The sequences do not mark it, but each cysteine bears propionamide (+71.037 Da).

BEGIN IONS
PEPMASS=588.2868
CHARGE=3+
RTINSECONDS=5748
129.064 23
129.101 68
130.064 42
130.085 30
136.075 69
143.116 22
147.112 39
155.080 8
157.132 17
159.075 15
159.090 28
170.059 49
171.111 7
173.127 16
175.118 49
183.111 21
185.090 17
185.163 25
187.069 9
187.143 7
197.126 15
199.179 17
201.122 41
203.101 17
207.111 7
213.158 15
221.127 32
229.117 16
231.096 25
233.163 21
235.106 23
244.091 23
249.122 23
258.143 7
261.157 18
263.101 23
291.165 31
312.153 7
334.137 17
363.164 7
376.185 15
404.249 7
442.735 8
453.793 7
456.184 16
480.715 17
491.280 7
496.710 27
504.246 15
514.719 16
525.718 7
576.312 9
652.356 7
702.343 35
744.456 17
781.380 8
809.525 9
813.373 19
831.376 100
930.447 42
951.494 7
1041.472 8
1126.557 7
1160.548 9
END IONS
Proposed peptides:
- GADFLVTEVEN[Ammonia-loss]GGSLGSK 0.70
Ions assigned:
129.06	b2
129.10	y1-H2O
130.09	y1-NH3
147.11	y1
244.09	b3
258.14	internal GSL
291.17	y3
334.14	internal ADF
376.19	internal DFL
404.25	y4
491.28	y5
504.25	b5
702.34	y8
813.37	y9-H2O
831.38	y9
930.45	y10
1041.47	y11-H2O
1160.55	y12

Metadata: The analysed material came from Homo sapiens. Sample conditions: material: brain tissue, Brodmann area 39; extract: sarkosyl-insoluble fraction; clinical group: progressive supranuclear palsy. The peptides come from proteins digested with trypsin. Setup: Q Exactive HF, HCD.